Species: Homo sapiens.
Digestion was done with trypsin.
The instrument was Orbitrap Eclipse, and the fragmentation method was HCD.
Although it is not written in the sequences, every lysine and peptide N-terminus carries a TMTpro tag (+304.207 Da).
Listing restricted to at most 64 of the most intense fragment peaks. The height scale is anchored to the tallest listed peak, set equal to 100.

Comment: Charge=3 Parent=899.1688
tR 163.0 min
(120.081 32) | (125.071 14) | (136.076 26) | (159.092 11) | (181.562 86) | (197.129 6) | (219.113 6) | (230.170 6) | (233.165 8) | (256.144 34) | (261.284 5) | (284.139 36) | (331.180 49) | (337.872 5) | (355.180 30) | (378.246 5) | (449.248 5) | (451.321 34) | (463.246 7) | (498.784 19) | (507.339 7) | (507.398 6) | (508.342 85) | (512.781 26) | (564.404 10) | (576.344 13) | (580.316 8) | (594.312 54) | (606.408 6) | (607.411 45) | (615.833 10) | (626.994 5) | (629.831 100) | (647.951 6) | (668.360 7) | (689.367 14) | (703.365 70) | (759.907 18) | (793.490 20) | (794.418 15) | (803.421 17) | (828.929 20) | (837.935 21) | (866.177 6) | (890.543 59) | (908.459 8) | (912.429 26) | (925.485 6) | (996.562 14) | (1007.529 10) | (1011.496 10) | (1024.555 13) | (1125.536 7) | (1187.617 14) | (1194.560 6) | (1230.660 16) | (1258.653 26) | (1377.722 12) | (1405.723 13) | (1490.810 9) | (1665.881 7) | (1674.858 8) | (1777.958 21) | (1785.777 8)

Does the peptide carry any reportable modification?
Modifications to report: none.

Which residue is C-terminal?
Lysine (K)

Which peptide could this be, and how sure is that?
RDWYVYAFLSSLPWVGK [confident]

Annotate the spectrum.
m/z 451.321: y1
m/z 508.342: y2
m/z 607.411: y3
m/z 793.490: y4
m/z 890.543: y5
m/z 576.344: b2
m/z 925.485: b4
m/z 463.246: b4++
m/z 1024.555: b5
m/z 512.781: b5++
m/z 1187.617: b6
m/z 594.312: b6++
m/z 1258.653: b7
m/z 629.831: b7++
m/z 1405.723: b8
m/z 703.365: b8++
m/z 759.907: b9++
m/z 803.421: b10++
m/z 908.459: b4-NH3
m/z 1007.529: b5-NH3
m/z 794.418: b10-H2O++
m/z 1674.858: b11-H2O
m/z 837.935: b11-H2O++
m/z 996.562: a5
m/z 1230.660: a7
m/z 1377.722: a8
m/z 219.113: int(AF)
m/z 256.144: int(PW-CO)
m/z 284.139: int(PW)
m/z 120.081: Imm-F
m/z 136.076: Imm-Y
m/z 159.092: Imm-W

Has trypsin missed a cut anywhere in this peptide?
Missed cleavage count: 1; located after R1.

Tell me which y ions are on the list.
y1, y2, y3, y4 and y5.

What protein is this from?
Nuclear cap-binding protein subunit 1 (NCBP1, Q09161), residues 166 to 182.

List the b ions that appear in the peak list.
b2, b4, b5, b6, b7, b8, b9 and b10.